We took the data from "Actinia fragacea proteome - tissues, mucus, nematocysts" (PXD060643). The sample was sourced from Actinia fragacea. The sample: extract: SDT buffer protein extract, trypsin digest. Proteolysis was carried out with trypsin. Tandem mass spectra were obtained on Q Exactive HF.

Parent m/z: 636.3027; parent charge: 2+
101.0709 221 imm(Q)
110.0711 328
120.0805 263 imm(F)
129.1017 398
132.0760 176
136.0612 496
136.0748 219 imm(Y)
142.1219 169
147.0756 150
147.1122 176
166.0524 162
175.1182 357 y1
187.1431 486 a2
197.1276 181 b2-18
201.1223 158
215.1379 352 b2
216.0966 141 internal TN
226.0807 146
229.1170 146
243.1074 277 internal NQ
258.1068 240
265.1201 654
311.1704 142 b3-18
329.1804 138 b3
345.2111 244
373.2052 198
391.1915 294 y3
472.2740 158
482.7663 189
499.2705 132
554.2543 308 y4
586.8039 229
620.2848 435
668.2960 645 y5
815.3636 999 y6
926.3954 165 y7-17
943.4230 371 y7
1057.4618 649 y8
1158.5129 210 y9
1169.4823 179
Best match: LTNQFNYSER [firm]
Mods: none
Elemental formula: C55H82N16O19
Matched intensity: 55%
Backbone bonds with an ion: 8 of 9
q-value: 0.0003
Source protein: Dynein intermediate chain 2, ciliary-like (LOC116287389, A0A6P8HB73)
Order taken from the database: S8-E9